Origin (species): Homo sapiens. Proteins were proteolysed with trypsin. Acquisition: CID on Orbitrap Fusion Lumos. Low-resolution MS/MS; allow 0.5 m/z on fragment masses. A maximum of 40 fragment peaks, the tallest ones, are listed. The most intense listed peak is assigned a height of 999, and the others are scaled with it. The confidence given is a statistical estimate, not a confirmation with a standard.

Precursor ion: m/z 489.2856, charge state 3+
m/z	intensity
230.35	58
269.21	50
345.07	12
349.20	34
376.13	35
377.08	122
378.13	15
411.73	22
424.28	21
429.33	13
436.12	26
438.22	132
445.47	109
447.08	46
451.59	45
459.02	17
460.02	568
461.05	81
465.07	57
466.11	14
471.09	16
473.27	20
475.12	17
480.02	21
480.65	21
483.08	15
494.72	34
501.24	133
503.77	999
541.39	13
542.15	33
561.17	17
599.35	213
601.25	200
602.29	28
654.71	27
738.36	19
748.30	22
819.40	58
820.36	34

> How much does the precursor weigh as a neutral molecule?
(m/z − 1.00728) × 3 = 1464.835 Da.

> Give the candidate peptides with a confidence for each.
{"(+229.16)-DDPSK(+229.16)PVHL": 0.98}

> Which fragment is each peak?
411.73: y(5)²⁺; 445.47: b(8)³⁺; 460.02: b(2); 461.05: b(2)+i; 465.07: y(4); 466.11: y(4)+i; 494.72: y(7)-H2O²⁺; 501.24: b(5)²⁺; 503.77: y(7)²⁺; 599.35: b(7)²⁺

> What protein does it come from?
Large ribosomal subunit protein uL3 (RPL3, P39023), residues 35 to 43.